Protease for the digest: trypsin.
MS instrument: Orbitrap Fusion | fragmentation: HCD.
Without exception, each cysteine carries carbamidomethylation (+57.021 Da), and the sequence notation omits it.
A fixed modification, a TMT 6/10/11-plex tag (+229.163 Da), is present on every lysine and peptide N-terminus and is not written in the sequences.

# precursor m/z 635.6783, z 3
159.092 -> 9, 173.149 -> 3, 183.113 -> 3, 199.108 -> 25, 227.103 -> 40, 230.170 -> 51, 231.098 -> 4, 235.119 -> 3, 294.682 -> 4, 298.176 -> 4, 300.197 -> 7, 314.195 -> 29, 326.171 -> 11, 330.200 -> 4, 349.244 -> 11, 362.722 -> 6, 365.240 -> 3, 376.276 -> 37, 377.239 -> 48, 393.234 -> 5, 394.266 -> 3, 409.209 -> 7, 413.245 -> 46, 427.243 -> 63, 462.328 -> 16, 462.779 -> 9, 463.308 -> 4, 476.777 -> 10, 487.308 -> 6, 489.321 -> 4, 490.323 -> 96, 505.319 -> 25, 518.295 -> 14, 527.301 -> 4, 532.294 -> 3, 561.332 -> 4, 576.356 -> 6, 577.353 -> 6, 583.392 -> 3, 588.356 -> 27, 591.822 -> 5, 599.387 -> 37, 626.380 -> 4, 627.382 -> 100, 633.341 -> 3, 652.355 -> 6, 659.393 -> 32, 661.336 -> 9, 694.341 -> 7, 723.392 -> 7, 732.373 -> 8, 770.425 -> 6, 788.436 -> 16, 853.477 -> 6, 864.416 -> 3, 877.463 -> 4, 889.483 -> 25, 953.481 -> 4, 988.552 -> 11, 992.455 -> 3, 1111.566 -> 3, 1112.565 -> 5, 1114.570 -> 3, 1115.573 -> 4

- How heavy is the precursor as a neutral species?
  1904.013 Da, i.e. (m/z − 1.00728) × 3.

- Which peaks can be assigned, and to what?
  376.276 = y1 +K, 505.319 = y2 +E, 652.355 = y3 +M[Oxidation], 723.392 = y4 +A, 953.481 = y6 +TE, 377.239 = b1 +F, 490.323 = b2 +L, 627.382 = b3 +H, 314.195 = b3^2, 362.722 = b4^2 +P, 853.477 = b5 +E, 427.243 = b5^2, 476.777 = b6^2 +V, 527.301 = b7^2 +T, 591.822 = b8^2 +E, 487.308 = y2-H2O, 588.356 = y3-CH4SO, 659.393 = y4-CH4SO, 788.436 = y5-CH4SO, 889.483 = y6-CH4SO, 988.552 = y7-CH4SO, 518.295 = b7-H2O^2, 349.244 = a1, 462.328 = a2, 599.387 = a3, 199.108 = PE-CO internal, 227.103 = PE internal, 231.098 = TE internal, 235.119 = HP internal, 326.171 = PEV internal, 230.170 = intact tag

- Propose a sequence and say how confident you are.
  FLHPEVTEAM[Oxidation]EK (99%)

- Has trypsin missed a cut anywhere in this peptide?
  None were missed.

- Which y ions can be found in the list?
  y1, y2, y3, y4 and y6.